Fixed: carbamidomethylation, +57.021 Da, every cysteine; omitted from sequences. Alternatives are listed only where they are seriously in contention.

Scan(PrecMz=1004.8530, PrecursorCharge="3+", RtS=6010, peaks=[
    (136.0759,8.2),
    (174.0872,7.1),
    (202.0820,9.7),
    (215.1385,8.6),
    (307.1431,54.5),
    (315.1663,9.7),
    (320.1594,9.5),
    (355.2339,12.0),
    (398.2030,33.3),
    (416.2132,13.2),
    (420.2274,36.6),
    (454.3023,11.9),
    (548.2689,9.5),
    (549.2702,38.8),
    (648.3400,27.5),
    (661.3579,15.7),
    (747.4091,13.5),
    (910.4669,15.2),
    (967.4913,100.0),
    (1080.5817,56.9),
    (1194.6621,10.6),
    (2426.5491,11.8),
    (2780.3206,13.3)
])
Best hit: NSITLAWSKPIYDGGSEILGYVVEICK [strong]
PTMs: only the fixed ones | Elemental formula: C137H214N32O42S | Calculated monoisotopic mass: 3011.5314 Da | Bonds covered: 11 of 26 | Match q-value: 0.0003 | Protein's organism: Mus musculus | Order not shown by the fragments: N1-S2, L5-I18, C26-K27
What each peak is:
y8: 967.49
y9: 1080.58
y2: 307.14
y4: 549.27
y3: 420.23
b4-H2O: 398.20
y5: 648.34
y7: 910.47
y6: 747.41
b4: 416.21
b11-NH3: 1194.66
b2: 202.08
b3: 315.17
int(GYV): 320.16
int(IT): 215.14
immonium Y: 136.08
a2: 174.09

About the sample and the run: The biological source of the sample is Mus musculus. The sample: material: soleus muscle fiber sarcoplasm, laser-microdissected; extract: tryptic digest. Digestion enzyme: trypsin. Mass spectrometer used: Q Exactive.